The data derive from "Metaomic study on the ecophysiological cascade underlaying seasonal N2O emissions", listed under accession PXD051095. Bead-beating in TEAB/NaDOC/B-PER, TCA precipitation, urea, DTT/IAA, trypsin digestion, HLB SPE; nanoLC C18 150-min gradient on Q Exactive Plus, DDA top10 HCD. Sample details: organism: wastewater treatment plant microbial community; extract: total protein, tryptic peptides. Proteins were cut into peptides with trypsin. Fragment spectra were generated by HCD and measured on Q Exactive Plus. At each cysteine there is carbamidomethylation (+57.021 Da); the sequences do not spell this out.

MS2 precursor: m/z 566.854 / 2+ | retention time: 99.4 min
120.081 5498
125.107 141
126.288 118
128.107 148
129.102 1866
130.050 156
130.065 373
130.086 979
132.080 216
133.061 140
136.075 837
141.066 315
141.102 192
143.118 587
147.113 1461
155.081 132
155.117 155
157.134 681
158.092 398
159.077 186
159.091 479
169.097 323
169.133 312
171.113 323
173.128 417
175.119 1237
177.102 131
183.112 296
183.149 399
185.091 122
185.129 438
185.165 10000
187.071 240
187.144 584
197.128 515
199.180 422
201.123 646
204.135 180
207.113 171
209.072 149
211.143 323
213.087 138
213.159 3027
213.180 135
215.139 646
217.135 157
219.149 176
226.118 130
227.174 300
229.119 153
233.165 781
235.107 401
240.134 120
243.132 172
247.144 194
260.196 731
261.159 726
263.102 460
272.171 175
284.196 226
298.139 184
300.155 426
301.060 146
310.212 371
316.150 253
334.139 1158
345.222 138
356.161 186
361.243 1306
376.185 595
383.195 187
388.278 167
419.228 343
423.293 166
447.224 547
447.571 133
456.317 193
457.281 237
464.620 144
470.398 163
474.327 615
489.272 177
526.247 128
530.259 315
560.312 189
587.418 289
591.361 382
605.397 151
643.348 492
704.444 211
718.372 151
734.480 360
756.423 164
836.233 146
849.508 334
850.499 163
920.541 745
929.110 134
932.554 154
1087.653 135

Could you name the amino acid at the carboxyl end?
Lysine, written K.

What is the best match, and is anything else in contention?
VLADFILTLK, 0.99

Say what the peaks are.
[(120.08, "imm F"), (129.10, "y1-H2O"), (130.09, "y1-NH3"), (147.11, "y1"), (157.13, "int LA-CO"), (159.08, "int AD-CO"), (185.13, "int LA"), (185.17, "a2"), (187.07, "int AD"), (187.14, "int LT-CO"), (197.13, "int LT-H2O"), (199.18, "int IL-CO"), (213.16, "b2"), (215.14, "int LT"), (227.17, "int IL"), (233.17, "int FI-CO"), (235.11, "int DF-CO"), (260.20, "y2"), (261.16, "int FI"), (263.10, "int DF"), (284.20, "b3"), (300.16, "int LAD"), (334.14, "int ADF"), (361.24, "y3"), (376.19, "int DFI"), (447.22, "int LADF"), (456.32, "y4-H2O"), (474.33, "y4"), (489.27, "int DFIL"), (734.48, "y6"), (849.51, "y7"), (920.54, "y8")]

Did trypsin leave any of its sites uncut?
None present.

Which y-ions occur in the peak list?
y1, y2, y3, y4, y6, y7 and y8.